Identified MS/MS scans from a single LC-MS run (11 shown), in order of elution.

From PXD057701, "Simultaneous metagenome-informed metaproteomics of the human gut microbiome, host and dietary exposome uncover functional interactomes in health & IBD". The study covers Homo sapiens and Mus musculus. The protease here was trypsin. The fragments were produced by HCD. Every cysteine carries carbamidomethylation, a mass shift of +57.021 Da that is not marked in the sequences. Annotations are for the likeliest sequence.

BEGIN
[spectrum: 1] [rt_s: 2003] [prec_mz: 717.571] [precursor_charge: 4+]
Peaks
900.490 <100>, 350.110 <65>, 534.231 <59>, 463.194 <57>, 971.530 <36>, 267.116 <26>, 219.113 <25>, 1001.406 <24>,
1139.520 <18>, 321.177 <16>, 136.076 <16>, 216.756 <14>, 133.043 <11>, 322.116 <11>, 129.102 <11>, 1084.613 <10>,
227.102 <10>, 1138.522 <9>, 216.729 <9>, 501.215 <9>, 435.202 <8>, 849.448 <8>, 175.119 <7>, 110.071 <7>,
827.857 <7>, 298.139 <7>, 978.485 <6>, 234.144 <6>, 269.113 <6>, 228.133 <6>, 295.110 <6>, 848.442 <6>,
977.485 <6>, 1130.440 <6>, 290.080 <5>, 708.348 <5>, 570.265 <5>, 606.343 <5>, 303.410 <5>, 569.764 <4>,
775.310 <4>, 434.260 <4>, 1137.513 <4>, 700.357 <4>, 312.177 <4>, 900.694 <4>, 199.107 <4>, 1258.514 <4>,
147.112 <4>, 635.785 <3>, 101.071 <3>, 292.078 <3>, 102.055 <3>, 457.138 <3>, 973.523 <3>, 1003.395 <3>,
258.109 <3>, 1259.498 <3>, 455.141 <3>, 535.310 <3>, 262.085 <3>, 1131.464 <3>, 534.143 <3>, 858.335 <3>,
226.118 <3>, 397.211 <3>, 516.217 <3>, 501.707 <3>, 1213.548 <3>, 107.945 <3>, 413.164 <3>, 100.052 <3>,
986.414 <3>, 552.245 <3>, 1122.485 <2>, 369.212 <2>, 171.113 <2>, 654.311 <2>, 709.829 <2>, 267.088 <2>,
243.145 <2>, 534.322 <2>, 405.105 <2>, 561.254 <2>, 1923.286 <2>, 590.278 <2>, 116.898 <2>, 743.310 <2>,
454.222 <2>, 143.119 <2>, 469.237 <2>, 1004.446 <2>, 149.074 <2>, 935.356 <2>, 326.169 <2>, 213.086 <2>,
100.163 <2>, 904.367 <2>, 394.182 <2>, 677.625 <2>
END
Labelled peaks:
immonium Q 101.071
immonium E 102.055
immonium H 110.071
immonium C(cam) 133.043
y1 175.119
b2 228.133
y2 312.177
y8^2+ 501.215
y14^3+ 552.245
y6 775.310
y14^2+ 827.857
y7 904.367
y8 1001.406
y9 1130.440
b10 1213.548
y10 1258.514
Call: INKPEVQCEDPEAVQEPESCSEHR
Certainty: fairly confident, 90%
Alternative assignments: none close
Probably co-isolated: YMCENQATISSK/2 at m/z 716.32, with y1 147.112, y2 234.144, b2 295.110, y3 321.177, y4 434.260, b3 455.141, y5 535.310, y6 606.343, y8 848.442, y9 977.485, y10 1137.513

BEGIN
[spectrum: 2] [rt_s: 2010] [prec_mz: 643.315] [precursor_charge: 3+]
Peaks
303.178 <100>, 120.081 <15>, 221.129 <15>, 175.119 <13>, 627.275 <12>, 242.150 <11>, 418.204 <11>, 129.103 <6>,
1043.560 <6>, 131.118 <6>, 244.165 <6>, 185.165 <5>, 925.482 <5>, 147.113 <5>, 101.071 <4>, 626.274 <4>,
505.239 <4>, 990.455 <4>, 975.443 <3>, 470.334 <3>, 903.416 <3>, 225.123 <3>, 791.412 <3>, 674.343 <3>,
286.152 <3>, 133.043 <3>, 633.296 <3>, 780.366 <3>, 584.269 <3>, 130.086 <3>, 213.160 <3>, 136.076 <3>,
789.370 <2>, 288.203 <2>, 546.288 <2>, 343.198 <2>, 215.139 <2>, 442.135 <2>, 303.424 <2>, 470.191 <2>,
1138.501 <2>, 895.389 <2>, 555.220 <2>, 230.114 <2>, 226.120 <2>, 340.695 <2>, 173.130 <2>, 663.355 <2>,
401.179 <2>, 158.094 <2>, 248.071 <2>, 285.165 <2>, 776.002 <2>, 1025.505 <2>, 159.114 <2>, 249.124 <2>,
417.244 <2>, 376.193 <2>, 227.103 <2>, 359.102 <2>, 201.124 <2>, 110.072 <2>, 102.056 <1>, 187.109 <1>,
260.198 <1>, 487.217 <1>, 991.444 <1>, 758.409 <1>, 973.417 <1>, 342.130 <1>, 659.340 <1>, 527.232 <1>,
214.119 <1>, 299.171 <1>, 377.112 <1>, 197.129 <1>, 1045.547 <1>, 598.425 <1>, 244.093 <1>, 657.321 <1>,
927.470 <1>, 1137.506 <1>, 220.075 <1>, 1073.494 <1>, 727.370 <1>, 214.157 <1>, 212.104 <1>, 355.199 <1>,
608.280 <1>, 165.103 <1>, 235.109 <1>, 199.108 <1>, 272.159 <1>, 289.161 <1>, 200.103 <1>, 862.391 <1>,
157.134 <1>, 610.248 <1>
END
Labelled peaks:
immonium Q 101.071
immonium E 102.056
immonium H 110.072
immonium F 120.081
y1-17 158.094
y1 175.119
a2 185.165
b2 213.160
y2 288.203
y3 417.244
y8-17^2+ 487.217
y4 546.288
y10^2+ 633.296
y5-17 657.321
b6 663.355
y5 674.343
y6 789.370
b7 791.412
y7 903.416
y8-17 973.417
y8 990.455
b9 1025.505
y9 1137.506
Call: VLQHNAQFSNDQEEIR
Certainty: confident, 99%
Alternative assignments: none close
Probably co-isolated: TFCSEPEKVDKDNEDFQESNR/4 at m/z 644.28, with b2 249.124, y2 289.161, y3 376.193, y4 505.239, y6 780.366, y7 895.389

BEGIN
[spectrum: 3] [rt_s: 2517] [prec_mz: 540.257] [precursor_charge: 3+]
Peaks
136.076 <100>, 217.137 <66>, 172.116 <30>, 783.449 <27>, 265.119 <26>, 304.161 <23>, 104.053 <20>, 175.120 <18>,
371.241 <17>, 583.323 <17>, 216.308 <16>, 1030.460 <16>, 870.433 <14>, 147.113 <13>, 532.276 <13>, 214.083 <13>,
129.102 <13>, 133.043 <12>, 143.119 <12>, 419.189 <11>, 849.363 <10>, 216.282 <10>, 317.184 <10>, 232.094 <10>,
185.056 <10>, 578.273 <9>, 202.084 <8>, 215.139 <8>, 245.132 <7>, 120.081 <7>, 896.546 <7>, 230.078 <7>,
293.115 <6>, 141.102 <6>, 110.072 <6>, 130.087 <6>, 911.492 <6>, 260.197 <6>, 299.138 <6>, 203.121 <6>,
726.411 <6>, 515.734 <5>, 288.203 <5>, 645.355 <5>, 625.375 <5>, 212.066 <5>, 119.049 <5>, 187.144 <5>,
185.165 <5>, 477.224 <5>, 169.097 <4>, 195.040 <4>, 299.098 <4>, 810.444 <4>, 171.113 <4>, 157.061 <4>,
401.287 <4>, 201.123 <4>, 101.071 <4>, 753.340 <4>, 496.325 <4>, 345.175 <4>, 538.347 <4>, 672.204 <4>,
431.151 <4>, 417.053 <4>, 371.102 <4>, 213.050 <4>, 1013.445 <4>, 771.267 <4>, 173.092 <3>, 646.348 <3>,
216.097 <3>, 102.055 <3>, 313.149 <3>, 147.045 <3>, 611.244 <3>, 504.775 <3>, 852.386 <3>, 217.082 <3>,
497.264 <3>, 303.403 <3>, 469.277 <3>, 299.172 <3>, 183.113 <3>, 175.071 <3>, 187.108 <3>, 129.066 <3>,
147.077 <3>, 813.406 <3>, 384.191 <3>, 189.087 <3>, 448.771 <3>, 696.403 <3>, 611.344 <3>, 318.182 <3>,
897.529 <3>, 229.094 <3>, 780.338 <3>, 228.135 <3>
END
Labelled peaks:
immonium M 104.053
immonium H 110.072
y1-18 129.102
y1-17 130.087
immonium C(cam) 133.043
y1 147.113
SSG-18 internal 214.083
a2 217.137
SSG internal 232.094
b2 245.132
y2 260.197
ISSG internal 345.175
b4 419.189
y4 496.325
y9^2+ 515.734
y5 611.344
y7 813.406
y8 870.433
y9-17 1013.445
y9 1030.460
Call: MISSGICGSDDHVLK
Certainty: confident, 99%
Alternative assignments: none close
Probably co-isolated: APTNLPDPVR/2 at m/z 540.30, with b2 169.097, y1 175.120, y3 371.241, b4 384.191, y5 583.323, y6 696.403, y7 810.444, y8 911.492

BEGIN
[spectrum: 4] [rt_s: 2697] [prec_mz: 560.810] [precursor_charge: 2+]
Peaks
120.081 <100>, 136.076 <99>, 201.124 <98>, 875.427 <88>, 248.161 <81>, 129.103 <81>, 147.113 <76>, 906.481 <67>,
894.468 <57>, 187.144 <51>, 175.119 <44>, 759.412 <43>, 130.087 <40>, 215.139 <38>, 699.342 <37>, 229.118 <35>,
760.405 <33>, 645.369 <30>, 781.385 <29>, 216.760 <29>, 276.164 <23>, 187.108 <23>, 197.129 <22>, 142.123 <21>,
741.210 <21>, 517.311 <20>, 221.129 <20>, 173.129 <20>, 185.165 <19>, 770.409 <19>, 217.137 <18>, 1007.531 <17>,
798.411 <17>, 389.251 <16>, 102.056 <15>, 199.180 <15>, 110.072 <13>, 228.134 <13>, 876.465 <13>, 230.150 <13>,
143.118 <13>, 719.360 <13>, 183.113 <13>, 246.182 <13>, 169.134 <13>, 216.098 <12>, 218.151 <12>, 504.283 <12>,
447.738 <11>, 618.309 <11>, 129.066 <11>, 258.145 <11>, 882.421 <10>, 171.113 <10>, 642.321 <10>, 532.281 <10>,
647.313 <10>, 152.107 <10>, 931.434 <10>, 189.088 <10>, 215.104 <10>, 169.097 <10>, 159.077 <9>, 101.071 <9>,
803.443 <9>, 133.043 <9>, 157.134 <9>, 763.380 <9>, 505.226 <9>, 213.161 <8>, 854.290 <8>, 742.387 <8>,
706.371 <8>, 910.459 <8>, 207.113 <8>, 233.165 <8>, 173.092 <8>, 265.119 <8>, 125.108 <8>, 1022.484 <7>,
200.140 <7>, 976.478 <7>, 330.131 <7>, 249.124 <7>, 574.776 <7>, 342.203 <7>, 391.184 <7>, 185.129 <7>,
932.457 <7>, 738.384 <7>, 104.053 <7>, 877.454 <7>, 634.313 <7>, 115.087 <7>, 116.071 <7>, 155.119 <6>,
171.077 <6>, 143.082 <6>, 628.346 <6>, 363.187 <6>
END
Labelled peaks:
immonium Q 101.071
immonium F 120.081
y1 175.119
a2 187.144
b2-18 197.129
b2 215.139
y2 276.164
y3 389.251
y4 517.311
y5-17 628.346
y5 645.369
y6-17 742.387
y6 759.412
y7 906.481
y8 1007.531
Call: LTFNQQLTR
Certainty: confident, 99%
Alternative assignments: none close

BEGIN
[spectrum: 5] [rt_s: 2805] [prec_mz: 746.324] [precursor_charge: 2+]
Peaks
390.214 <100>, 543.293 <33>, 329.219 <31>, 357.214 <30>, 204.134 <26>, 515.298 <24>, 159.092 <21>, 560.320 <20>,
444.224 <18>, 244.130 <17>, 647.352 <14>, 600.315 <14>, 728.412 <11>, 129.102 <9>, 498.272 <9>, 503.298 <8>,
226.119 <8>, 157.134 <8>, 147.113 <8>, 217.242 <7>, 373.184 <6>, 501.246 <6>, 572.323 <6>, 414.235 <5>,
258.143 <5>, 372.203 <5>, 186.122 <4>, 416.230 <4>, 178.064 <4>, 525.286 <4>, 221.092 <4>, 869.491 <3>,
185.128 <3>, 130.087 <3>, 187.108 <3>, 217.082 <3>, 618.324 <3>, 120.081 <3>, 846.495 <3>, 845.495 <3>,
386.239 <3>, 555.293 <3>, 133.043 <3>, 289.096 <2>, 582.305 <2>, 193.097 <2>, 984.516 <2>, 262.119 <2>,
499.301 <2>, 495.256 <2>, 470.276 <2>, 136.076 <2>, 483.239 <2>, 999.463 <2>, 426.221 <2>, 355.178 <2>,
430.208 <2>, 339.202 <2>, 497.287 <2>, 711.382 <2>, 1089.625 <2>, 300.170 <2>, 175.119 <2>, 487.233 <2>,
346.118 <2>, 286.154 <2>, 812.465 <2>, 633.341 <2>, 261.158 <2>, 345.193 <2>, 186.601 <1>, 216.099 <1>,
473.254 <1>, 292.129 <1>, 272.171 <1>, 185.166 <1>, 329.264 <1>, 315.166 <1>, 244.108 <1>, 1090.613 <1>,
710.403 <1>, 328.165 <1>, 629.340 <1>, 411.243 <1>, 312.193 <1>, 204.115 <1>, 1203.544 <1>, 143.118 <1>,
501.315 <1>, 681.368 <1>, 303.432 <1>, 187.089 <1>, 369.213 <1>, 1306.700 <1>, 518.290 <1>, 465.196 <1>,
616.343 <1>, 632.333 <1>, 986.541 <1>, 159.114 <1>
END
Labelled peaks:
immonium F 120.081
y1-18 129.102
y1-17 130.087
a1 133.043
y1 147.113
y2-17 244.130
y2 261.158
b2 289.096
b3 346.118
y3-18 390.214
y4 495.256
y9 999.463
y11 1203.544
Call: CQGFCASSVSFNK
Certainty: fairly confident, 90%
Alternative assignments: none close

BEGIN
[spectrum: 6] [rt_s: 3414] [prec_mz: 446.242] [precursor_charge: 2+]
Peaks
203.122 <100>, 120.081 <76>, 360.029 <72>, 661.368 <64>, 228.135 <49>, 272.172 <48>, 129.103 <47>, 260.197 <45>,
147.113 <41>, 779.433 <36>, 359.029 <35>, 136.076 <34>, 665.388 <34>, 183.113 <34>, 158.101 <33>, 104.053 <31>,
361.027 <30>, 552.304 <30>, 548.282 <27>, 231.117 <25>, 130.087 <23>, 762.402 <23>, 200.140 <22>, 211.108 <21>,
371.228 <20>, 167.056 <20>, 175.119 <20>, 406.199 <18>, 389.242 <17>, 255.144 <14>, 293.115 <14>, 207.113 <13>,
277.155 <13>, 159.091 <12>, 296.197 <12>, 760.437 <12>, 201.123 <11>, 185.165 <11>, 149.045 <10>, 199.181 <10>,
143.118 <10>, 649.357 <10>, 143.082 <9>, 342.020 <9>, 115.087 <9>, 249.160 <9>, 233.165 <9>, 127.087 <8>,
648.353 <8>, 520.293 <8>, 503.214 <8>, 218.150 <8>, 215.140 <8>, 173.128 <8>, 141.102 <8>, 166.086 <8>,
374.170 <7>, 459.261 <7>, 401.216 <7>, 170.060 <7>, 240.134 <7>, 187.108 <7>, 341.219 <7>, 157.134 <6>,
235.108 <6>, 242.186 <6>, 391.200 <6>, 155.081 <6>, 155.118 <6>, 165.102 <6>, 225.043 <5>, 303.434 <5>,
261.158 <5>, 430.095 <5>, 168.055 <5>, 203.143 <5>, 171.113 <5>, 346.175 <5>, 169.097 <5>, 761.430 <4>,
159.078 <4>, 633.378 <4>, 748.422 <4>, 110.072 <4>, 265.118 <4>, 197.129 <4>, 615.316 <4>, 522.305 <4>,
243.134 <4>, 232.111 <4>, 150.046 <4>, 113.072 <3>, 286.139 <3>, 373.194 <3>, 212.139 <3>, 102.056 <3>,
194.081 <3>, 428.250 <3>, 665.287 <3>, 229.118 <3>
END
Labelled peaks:
immonium M 104.053
y1-18 129.103
y1-17 130.087
y1 147.113
a2 203.122
b2 231.117
y2-18 242.186
y2 260.197
y3-17 371.228
y4 548.282
y5 661.368
y6 760.437
Call: MVICQLK
Certainty: confident, 98%
Alternative assignments: none close

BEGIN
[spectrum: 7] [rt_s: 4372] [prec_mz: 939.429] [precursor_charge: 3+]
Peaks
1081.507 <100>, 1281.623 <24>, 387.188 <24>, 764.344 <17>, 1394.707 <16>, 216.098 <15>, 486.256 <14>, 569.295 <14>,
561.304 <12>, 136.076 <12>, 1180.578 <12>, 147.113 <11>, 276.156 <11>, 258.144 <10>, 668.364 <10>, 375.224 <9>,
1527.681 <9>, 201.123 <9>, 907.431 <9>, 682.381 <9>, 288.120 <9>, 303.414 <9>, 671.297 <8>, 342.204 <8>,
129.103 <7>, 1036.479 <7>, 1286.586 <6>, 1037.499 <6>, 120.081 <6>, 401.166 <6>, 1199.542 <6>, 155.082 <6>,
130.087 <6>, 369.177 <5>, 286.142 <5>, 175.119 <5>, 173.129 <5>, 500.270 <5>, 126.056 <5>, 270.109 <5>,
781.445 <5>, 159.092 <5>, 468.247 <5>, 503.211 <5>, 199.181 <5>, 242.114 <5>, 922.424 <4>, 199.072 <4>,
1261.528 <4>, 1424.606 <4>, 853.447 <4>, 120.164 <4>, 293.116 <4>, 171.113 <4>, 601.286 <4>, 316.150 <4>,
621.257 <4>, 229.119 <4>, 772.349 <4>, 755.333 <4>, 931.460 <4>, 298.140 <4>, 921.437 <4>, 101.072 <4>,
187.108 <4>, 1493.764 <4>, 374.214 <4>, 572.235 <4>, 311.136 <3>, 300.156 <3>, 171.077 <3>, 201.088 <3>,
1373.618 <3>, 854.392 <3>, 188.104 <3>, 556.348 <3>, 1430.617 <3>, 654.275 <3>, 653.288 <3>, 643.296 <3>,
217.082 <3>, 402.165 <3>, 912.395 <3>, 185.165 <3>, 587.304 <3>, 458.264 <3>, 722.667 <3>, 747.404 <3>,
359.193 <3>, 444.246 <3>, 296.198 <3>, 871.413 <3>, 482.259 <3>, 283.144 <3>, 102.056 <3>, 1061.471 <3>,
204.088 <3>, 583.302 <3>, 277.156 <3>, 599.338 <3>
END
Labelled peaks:
immonium E 102.056
y1-18 129.103
y1-17 130.087
immonium Y 136.076
y1 147.113
immonium W 159.092
a2 188.104
b2-17 199.072
b2 216.098
PGS internal 242.114
y2-18 258.144
b3-17 270.109
y2 276.156
DGL internal 286.142
TAD internal 288.120
TVD-18 internal 298.140
TVD internal 316.150
y3 375.224
DGLD internal 401.166
b4 402.165
b5 503.211
y4 561.304
b6-18 572.235
b7-18 671.297
y6 747.404
y13-18^2+ 755.333
y13^2+ 764.344
b8-18 772.349
b9-18 871.413
y7 907.431
y8 1036.479
b11 1061.471
y9 1199.542
y11 1373.618
y12 1430.617
y13 1527.681
Call: NTADTSVTVDGLDPGSSYECSVWVEK
Certainty: confident, 99%
Alternative assignments: none close

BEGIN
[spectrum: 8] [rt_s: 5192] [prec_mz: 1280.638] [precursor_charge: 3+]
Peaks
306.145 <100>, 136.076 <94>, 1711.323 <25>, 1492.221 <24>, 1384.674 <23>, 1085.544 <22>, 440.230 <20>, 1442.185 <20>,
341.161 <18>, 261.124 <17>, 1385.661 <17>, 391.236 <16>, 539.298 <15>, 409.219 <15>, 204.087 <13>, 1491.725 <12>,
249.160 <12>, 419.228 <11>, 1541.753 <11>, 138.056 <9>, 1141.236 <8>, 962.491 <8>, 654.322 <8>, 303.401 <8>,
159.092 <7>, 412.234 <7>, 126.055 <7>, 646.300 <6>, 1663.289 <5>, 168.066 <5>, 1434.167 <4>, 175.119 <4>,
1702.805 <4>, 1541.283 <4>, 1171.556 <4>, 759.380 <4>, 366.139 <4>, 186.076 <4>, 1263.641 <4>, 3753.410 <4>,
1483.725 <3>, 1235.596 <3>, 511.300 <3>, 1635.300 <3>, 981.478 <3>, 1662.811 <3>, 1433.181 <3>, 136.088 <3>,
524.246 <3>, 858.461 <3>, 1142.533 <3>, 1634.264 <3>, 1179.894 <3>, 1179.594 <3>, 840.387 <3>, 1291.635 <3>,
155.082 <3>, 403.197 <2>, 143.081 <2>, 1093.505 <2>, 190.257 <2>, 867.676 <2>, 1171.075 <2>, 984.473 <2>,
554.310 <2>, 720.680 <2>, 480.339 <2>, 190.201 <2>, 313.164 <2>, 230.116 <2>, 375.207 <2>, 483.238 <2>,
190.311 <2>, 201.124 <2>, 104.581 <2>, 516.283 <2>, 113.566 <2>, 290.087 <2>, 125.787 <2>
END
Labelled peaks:
immonium Y 136.076
b2 143.081
PG internal 155.082
immonium W 159.092
y1 175.119
b3 306.145
PGW internal 341.161
a4 391.236
y3 409.219
b4 419.228
PGWV internal 440.230
b5 516.283
y4 524.246
PGWVV internal 539.298
PGWVVD internal 654.322
b7 759.380
b8 858.461
y8 962.491
y19^2+ 1085.544
y21^2+ 1171.075
y23^2+ 1291.635
y25^2+ 1384.674
y26-18^2+ 1433.181
y26^2+ 1442.185
y27^2+ 1491.725
y27^2+ isotope 1492.221
y28^2+ 1541.283
y30^2+ 1662.811
y31-17^2+ 1702.805
y31^2+ 1711.323
Call: AAYIPGWVVDGEIQGNPPRPETTEATQPVLEDFSR
Certainty: fairly confident, 90%
Alternative assignments: none close

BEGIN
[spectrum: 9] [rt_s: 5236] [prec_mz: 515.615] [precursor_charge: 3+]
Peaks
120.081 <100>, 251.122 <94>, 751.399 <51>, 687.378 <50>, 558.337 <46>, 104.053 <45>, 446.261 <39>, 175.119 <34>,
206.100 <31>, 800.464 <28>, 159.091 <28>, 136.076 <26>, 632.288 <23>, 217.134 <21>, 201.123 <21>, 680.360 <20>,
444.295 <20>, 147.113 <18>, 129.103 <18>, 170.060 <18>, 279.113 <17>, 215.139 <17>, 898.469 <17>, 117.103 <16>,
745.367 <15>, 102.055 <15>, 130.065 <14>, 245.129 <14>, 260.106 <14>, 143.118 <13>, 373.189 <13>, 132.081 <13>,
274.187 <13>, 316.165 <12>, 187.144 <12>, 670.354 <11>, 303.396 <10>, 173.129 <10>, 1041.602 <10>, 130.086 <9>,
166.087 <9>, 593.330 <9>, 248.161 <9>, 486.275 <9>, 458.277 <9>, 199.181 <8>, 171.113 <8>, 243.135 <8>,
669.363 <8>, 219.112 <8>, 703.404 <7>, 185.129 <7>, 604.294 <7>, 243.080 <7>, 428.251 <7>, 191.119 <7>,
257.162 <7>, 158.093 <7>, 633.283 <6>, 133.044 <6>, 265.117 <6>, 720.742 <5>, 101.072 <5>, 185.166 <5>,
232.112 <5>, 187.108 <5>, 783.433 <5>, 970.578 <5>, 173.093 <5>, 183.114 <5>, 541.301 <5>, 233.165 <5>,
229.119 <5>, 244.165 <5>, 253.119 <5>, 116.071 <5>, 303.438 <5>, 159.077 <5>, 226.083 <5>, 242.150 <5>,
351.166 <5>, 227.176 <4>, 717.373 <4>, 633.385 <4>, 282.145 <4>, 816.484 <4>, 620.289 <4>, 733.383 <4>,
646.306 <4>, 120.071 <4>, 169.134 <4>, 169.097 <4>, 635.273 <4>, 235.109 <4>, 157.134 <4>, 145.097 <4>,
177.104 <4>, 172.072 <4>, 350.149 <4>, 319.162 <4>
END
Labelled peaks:
immonium E 102.055
immonium F 120.081
immonium C(cam) 133.044
y1-17 158.093
y1 175.119
a2 232.112
AGI internal 242.150
y2-17 257.162
b2 260.106
y2 274.187
PFA internal 316.165
PFAG internal 373.189
y4 444.295
PFAGI internal 486.275
y5 558.337
a6 604.294
b6 632.288
y6-18 669.363
y6-17 670.354
y6 687.378
a7 717.373
b7 745.367
y7-17 783.433
y7 800.464
y9 970.578
y10 1041.602
Call: VCPFAGILENGIVR
Certainty: confident, 99%
Alternative assignments: none close
Probably co-isolated: MFASFPTTK/2 at m/z 515.26, with y1 147.113, y2 248.161, y4 446.261, y5 593.330, y6 680.360, y7 751.399, y8 898.469

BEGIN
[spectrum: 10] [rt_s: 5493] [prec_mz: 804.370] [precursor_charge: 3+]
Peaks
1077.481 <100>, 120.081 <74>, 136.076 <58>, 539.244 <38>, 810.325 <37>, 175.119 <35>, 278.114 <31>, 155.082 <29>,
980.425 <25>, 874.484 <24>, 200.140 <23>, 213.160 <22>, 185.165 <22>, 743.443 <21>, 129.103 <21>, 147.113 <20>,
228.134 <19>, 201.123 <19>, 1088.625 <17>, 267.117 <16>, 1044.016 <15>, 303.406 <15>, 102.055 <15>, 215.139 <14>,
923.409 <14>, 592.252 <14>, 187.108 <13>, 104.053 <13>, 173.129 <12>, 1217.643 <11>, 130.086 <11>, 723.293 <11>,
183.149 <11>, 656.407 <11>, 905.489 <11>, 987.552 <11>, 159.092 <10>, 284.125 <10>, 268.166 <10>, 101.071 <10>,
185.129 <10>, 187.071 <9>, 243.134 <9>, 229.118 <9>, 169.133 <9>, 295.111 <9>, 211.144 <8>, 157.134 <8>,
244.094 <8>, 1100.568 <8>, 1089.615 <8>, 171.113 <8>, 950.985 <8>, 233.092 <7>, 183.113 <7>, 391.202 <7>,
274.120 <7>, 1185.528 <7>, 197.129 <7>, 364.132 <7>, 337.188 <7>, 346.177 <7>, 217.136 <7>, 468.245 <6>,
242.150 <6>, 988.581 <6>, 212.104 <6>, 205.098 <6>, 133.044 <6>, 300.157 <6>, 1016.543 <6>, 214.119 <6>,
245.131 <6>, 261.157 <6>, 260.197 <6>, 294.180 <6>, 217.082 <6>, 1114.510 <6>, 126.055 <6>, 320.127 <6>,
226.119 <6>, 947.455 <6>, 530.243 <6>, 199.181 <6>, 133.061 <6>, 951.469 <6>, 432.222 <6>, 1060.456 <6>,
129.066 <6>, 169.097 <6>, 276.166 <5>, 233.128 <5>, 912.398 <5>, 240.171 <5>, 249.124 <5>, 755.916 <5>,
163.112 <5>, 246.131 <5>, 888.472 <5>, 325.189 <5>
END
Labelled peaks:
immonium M 104.053
immonium F 120.081
immonium C(cam) 133.044
immonium Y 136.076
y1 175.119
a2 267.117
LPG internal 268.166
b2 295.111
b3-18 364.132
y4 432.222
y10-18^2+ 530.243
y10^2+ 539.244
y5 592.252
y6 723.293
y7 810.325
b8-18 912.398
y8 923.409
y9 980.425
b9-17 1060.456
b9 1077.481
Call: MYSINGYTFGSLPGLSMCAADR
Certainty: fairly confident, 90%
Alternative assignments: none close

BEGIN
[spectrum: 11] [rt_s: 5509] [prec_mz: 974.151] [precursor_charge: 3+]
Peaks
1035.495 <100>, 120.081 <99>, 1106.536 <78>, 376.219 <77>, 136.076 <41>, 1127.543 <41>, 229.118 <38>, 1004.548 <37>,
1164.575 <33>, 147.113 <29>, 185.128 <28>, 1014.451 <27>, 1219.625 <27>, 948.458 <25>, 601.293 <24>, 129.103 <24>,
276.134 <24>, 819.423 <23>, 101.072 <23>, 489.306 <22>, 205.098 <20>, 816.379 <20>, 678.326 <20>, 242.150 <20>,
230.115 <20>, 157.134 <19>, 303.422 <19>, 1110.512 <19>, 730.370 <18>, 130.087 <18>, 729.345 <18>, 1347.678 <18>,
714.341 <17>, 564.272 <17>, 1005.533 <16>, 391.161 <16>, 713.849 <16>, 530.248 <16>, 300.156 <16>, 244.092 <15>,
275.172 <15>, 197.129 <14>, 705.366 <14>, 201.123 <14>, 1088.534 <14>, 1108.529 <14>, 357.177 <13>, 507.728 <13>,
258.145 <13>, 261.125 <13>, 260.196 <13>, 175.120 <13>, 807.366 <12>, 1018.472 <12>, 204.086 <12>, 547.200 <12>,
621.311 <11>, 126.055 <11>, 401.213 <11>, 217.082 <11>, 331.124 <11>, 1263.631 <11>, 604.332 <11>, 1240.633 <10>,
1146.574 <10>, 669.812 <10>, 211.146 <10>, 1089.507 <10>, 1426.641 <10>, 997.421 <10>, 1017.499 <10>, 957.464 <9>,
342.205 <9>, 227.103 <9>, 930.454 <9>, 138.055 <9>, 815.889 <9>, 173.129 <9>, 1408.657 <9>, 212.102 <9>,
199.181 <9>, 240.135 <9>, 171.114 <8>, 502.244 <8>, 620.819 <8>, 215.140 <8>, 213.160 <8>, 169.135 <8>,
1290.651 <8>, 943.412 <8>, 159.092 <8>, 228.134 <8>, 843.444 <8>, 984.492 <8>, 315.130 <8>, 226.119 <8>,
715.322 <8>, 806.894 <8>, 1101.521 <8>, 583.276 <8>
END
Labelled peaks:
immonium Q 101.072
immonium F 120.081
y1-18 129.103
y1-17 130.087
y1 147.113
a2 157.134
GL internal 171.114
b2 185.128
IT-18 internal 197.129
ID-28 internal 201.123
FG internal 205.098
TQ-18 internal 212.102
IT internal 215.140
TD internal 217.082
ID internal 229.118
TQ internal 230.115
GAL internal 242.150
EN internal 244.092
y2-17 258.145
y2 275.172
AFG internal 276.134
IDA internal 300.156
SEN internal 331.124
LID internal 342.205
y3 376.219
DAFG internal 391.161
y7-18^2+ 401.213
y4 489.306
b5 530.248
b6-18 583.276
b6 601.293
y5 604.332
y6 705.366
b7 729.345
y7 819.423
y8-18 930.454
y8 948.458
b10-17 997.421
b10 1014.451
y9-18 1017.499
y9-17 1018.472
y9 1035.495
y10-18 1088.534
y10-17 1089.507
y10 1106.536
b11-17 1110.512
b11 1127.543
y11 1219.625
b12 1240.633
y12 1290.651
y13 1347.678
b14-18 1408.657
Call: LATDEAQNNGLIDAFGALASENTDITQK
Certainty: confident, 99%
Alternative assignments: none close